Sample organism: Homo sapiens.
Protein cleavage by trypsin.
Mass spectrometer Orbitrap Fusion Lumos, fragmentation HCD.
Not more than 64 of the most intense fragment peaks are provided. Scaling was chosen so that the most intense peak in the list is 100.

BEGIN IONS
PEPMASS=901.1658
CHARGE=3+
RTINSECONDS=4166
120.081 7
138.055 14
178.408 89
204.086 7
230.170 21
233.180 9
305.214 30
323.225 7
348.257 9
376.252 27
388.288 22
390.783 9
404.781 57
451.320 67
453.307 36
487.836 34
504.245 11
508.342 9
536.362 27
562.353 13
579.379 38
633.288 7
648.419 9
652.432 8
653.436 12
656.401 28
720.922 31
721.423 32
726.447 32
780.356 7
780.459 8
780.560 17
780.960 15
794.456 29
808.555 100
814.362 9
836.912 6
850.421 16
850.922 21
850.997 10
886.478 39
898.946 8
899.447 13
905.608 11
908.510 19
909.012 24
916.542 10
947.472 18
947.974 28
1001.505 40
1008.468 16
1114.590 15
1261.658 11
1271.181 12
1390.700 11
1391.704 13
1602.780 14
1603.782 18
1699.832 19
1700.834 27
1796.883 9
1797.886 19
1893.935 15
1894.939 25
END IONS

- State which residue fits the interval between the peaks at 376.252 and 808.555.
  gap=432.303; residue=lysine (K) with a TMTpro tag; residue mass=432.302

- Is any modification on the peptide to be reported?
  Yes, as follows: a TMTpro tag on the N-terminus, a TMTpro tag on K2, carbamidomethylation on C12 and a TMTpro tag on K15.

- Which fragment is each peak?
  b2 = 808.555, y1 = 451.320, b2^2+ = 404.781, y5 = 1001.505, y4 = 886.478, y2 = 579.379, b3^2+ = 453.307, y3 = 726.447, b8^2+ iso1 = 721.423, b8^2+ = 720.922, tag ion = 305.214, b9^2+ = 794.456, b7^2+ = 656.401, y13^2+ iso1 = 947.974, y11 iso1 = 1700.834, b1 = 376.252, y13 iso1 = 1894.939, b11^2+ iso1 = 909.012, y11^2+ iso1 = 850.922, b11^2+ = 908.510, y12 iso1 = 1797.886, y11 = 1699.832, y10 iso1 = 1603.782, y13^2+ = 947.472, a2 = 780.560, y11^2+ = 850.421, y13 = 1893.935, y6 = 1114.590, y10 = 1602.780, y2-17 = 562.353, y12^2+ iso1 = 899.447, y8 iso1 = 1391.704, y8 = 1390.700, internal PPPPD = 504.245, b3 = 905.608, y7 = 1261.658, b10^2+ = 850.997, a1 = 348.257, y12 = 1796.883, y12^2+ = 898.946, immonium F = 120.081, internal PPPPDE = 633.288

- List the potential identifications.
  * (tmtpro)-AK(tmtpro)PPPPDEFLDC(cam)FQK(tmtpro): 99%

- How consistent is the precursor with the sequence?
  Calculation gives m/z 901.1662, hence an error of -0.4 ppm.